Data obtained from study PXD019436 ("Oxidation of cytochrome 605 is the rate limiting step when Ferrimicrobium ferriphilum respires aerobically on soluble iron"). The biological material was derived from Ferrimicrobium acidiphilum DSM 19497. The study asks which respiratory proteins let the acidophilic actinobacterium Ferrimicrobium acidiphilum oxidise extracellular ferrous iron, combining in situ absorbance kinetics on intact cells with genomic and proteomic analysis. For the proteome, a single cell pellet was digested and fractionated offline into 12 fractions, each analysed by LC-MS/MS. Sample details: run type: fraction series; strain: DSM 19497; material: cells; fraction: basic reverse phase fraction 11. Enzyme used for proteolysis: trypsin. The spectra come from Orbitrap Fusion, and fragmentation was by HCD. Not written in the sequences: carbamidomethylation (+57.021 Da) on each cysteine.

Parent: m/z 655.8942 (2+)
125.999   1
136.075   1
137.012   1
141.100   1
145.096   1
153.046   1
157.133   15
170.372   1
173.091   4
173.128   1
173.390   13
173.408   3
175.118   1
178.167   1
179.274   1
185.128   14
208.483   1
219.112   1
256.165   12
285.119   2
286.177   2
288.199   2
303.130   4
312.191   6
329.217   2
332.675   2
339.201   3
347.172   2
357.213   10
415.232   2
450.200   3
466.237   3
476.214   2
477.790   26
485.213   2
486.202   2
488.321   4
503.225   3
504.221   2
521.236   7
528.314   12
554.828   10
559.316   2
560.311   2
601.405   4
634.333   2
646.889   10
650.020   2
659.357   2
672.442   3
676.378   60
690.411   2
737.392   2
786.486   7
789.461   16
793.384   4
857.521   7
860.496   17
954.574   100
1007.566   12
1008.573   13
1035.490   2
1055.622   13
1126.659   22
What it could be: {"AIATPANAITVLR": 0.99}
Modified residues: none
Molecular formula: C58H103N17O17
Error: +1.6 ppm
Explained intensity: 58%
Taxon: Ferrimicrobium acidiphilum
Measured neutral mass: 1309.774 Da
Peptide ends: one end was not made by the enzyme
Order not shown by the fragments: A1-I2, T10-V11
Marked peaks:
145.10 → int. AT-CO
157.13 → a2
173.09 → int. AT
175.12 → y1
185.13 → b2
256.17 → b3
286.18 → int. IAT
288.20 → y2
329.22 → a4
339.20 → b4-H2O
357.21 → b4
477.79 → y9 2+
488.32 → y4
528.31 → y10 2+
554.83 → y11-H2O 2+
601.41 → y5
646.89 → prec-H2O 2+
672.44 → y6
786.49 → y7
857.52 → y8
954.57 → y9
1055.62 → y10
1126.66 → y11